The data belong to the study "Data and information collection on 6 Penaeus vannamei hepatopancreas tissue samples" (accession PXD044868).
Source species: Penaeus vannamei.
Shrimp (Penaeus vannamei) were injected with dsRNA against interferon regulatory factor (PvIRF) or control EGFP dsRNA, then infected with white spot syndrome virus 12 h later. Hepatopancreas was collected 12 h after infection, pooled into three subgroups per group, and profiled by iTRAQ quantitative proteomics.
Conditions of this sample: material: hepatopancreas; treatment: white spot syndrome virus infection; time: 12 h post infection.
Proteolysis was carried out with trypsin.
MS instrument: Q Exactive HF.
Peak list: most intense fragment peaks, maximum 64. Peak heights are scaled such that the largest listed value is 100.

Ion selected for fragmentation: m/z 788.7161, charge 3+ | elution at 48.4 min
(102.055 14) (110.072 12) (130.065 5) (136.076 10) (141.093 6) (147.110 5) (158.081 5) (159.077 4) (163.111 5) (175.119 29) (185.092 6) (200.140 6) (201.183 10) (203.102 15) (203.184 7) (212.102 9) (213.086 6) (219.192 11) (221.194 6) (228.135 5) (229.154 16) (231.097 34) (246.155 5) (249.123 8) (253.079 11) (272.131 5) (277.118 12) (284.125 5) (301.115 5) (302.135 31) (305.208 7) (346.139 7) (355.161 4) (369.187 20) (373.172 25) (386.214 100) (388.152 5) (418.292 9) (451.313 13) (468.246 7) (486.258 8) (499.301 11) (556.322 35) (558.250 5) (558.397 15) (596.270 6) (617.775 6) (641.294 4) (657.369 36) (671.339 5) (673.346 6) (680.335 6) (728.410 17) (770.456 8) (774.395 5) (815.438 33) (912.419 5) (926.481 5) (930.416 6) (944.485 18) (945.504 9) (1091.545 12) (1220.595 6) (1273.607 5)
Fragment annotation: 175.119 (y1); 386.214 (y3); 499.301 (y4); 556.322 (y5); 657.369 (y6); 728.410 (y7); 815.438 (y8); 944.485 (y9); 1091.545 (y10); 1220.595 (y11); 231.097 (b2); 302.135 (b3); 373.172 (b4); 486.258 (b5); 671.339 (b8); 930.416 (b11); 1273.607 (b14); 272.131 (y2-17); 369.187 (y3-17); 926.481 (y9-18); 213.086 (b2-18); 284.125 (b3-18); 355.161 (b4-18); 468.246 (b5-18); 912.419 (b11-18); 203.102 (a2); 159.077 (int. SA); 212.102 (int. PN); 228.135 (int. LGG); 249.123 (int. EF-28); 277.118 (int. EF); 301.115 (int. GGAD); 102.055 (imm(E))
Assignment: TEAALGGADSGLTEFESATGIPNR
Confidence: 99%
Modifications: none
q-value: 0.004
Observed mass: 2363.126 Da
Order not shown by the fragments: T1-E2, G6-A8, D9-G11, L12-T13, P22-N23